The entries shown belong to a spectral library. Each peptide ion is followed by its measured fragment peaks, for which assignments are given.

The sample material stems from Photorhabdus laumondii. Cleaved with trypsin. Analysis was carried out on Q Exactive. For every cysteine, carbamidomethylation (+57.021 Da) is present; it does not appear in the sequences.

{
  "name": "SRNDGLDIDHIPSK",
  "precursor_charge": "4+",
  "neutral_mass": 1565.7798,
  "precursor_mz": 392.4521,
  "peakList": [[110.0718, 272, "imm H"], [129.1026, 260, "y1-18"], [130.0866, 166, "y1-17"], [143.1181, 239, "int GL-28"], [147.1130, 234, "y1"], [171.1130, 291, "int GL"], [175.1192, 140], [185.0922, 116, "int PS"], [201.1237, 653, "int LD-28"], [227.1149, 150, "b2-17"], [229.1186, 153, "int LD"], [234.1450, 194, "y2"], [250.1391, 120], [253.0935, 212, "int DH"], [272.1720, 180], [299.1592, 338], [299.6547, 170], [308.1645, 215], [315.1942, 128], [331.1982, 680, "y3"], [347.1678, 371], [348.6878, 212, "y6^2+"], [358.1830, 155, "b3"], [366.1778, 276, "int IDH"], [367.2192, 130], [405.2299, 166, "y7^2+"], [444.2822, 144, "y4"], [453.2101, 105], [460.2522, 235], [462.7434, 574, "y8^2+"], [472.2882, 291], [473.2113, 230, "b4"], [481.2043, 272, "int DIDH"], [498.2653, 245], [499.2698, 410], [513.2058, 117, "b5-17"], [530.2326, 1000, "b5"], [594.2888, 223], [612.3560, 125], [696.3676, 224, "y6"]]
}
Confidence: almost certain, 99%

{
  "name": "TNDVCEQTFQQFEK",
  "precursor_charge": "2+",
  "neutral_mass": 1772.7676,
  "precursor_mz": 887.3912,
  "peakList": [[129.0661, 58], [133.0433, 59, "imm C(cam)"], [147.1130, 105, "y1"], [187.1080, 50], [199.0715, 52, "b2-17"], [216.0982, 292, "b2"], [230.0773, 74, "int ND"], [258.1457, 63, "y2-18"], [270.1454, 60], [276.1575, 70, "y2"], [290.0805, 71, "int CE"], [313.1147, 64, "b3-18"], [314.0982, 118, "b3-17"], [331.1252, 1000, "b3"], [385.1721, 111], [402.1986, 152, "a4"], [413.1658, 56, "b4-17"], [418.1393, 78, "int CEQ"], [423.2240, 176, "y3"], [430.1938, 155, "b4"], [534.2578, 71, "y4-17"], [551.2833, 152, "y4"], [662.3179, 82, "y5-17"], [679.3417, 147, "y5"], [768.3315, 180], [826.4094, 195, "y6"], [867.4000, 246], [927.4583, 256, "y7"], [980.4849, 132], [1038.4917, 95, "y8-17"], [1055.5164, 170, "y8"], [1111.5266, 87], [1184.5587, 225, "y9"], [1271.5559, 88], [1327.5688, 85, "y10-17"], [1344.5909, 476, "y10"], [1386.5861, 85], [1443.6587, 88, "y11"], [1487.6281, 71], [1558.6857, 92, "y12"]]
}
Confidence: almost certain, 99%